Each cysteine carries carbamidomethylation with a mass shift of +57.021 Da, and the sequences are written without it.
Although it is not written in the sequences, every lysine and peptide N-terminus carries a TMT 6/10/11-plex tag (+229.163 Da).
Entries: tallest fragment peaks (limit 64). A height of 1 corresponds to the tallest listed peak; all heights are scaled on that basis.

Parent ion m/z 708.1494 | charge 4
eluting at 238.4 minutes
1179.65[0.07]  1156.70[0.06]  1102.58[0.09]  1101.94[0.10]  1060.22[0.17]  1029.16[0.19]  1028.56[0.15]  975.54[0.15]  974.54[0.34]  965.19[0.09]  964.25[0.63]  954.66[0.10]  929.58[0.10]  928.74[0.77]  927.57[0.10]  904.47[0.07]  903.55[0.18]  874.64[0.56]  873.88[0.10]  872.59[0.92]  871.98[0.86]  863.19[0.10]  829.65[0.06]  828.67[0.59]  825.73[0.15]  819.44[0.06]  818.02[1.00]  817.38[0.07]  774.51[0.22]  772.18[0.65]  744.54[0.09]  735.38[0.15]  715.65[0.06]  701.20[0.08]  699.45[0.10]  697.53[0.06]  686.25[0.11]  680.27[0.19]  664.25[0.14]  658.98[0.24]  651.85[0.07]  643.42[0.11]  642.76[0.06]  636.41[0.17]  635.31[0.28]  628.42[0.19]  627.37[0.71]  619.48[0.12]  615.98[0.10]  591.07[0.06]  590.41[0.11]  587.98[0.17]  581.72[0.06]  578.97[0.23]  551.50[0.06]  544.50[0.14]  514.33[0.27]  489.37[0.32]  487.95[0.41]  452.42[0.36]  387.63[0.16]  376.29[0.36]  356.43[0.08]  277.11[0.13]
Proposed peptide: NAVLFEAISLIIHHDSEPNLLVR
ID confidence: 99%
Alternative assignments: none in contention
Monoisotopic mass: 2828.5752 Da
Mass error: -2.4 ppm
Share of listed intensity explained: 58%
Backbone bonds with an ion: 14 of 22
Protein's organism: Rattus norvegicus
Order not shown by the fragments: N1-V3, H14-D15, P18-R23
Labelled peaks: y6²⁺ = 356.43, b6²⁺ = 452.42, b7²⁺ = 487.95, b3 = 514.33, b8²⁺ = 544.50, b9²⁺ = 587.98, y10²⁺ = 590.41, y16³⁺ = 619.48, b4 = 627.37, b4+i = 628.42, y11²⁺ = 658.98, b16³⁺ = 664.25, y18³⁺ = 686.25, b11²⁺ = 701.20, y12²⁺ = 715.65, y19³⁺ = 735.38, y13²⁺ = 772.18, b5 = 774.51, y14-H2O²⁺ = 819.44, y14²⁺ = 828.67, y15-H2O²⁺ = 863.19, y15²⁺ = 871.98, b6 = 903.55, b6+i = 904.47, y8 = 927.57, y16²⁺ = 928.74, y17²⁺ = 964.25, b7 = 974.54, b7+i = 975.54, y18²⁺ = 1028.56, b17²⁺ = 1060.22, y19²⁺ = 1102.58, y10 = 1179.65

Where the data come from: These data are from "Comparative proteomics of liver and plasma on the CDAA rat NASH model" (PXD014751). Sample: Rattus norvegicus. Sample details: strain: Han Wistar (RjHan:WI); time: 12 weeks on diet; diet: CDAA and CSAA animals mixed in one TMT plex. enzyme=trypsin. Instrument: Orbitrap Fusion Lumos (fragmentation by CID). Expect fragment mass errors of up to 0.5 m/z.